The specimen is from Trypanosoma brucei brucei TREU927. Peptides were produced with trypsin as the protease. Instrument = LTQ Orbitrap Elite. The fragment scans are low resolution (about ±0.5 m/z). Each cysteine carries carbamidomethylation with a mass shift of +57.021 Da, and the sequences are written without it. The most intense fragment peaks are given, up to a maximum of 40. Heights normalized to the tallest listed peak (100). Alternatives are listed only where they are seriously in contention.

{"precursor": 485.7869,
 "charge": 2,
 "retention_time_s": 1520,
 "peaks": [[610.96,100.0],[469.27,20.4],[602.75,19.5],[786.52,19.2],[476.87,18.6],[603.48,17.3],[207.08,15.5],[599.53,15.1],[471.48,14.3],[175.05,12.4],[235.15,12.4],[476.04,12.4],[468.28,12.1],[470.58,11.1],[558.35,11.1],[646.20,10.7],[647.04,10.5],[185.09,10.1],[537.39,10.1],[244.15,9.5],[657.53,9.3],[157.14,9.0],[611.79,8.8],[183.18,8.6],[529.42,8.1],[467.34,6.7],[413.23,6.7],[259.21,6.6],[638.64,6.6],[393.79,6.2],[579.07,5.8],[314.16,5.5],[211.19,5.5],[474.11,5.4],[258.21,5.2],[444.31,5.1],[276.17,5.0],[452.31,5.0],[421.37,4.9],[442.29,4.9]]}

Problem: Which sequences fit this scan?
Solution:
* ALEVNGLVR	99%

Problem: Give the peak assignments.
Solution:
175.05  y1
444.31  y4
558.35  y5
657.53  y6
786.52  y7
393.79  y7^2
185.09  b2
314.16  b3
413.23  b4
157.14  a2 or y1-H2O
476.87  p-H2O^2

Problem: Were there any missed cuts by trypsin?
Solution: Missed sites: 0.

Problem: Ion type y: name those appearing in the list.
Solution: y1, y4, y5, y6 and y7.